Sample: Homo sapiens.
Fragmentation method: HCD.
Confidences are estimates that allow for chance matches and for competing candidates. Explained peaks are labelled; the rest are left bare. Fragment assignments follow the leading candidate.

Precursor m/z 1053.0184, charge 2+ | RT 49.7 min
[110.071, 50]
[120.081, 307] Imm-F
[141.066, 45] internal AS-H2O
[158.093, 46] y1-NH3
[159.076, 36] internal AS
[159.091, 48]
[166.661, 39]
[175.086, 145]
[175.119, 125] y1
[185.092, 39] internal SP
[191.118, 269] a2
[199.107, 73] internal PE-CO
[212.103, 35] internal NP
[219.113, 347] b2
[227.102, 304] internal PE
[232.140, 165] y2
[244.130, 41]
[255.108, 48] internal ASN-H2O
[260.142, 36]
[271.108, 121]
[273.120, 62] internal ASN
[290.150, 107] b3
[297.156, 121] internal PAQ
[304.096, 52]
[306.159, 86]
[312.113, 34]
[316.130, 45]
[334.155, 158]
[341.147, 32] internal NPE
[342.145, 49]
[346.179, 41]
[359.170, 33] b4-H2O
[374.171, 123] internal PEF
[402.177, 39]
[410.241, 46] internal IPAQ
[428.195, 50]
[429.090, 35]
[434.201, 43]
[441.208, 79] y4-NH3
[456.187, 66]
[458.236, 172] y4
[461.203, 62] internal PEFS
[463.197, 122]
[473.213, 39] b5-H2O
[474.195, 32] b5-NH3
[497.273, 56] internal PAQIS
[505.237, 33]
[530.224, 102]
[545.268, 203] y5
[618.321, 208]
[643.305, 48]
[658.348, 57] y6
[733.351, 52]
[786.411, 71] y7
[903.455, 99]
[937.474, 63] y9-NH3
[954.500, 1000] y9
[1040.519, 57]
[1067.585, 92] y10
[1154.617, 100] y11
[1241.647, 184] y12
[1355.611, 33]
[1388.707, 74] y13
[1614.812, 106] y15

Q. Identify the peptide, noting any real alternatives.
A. AFASNPEFSSIPAQISPEGR (very strong, 99%)

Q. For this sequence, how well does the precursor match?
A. The theoretical m/z is 1053.0185, which gives an error of -0.1 ppm.

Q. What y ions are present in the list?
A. y1, y2, y4, y5, y6, y7, y9, y10, y11, y12, y13 and y15.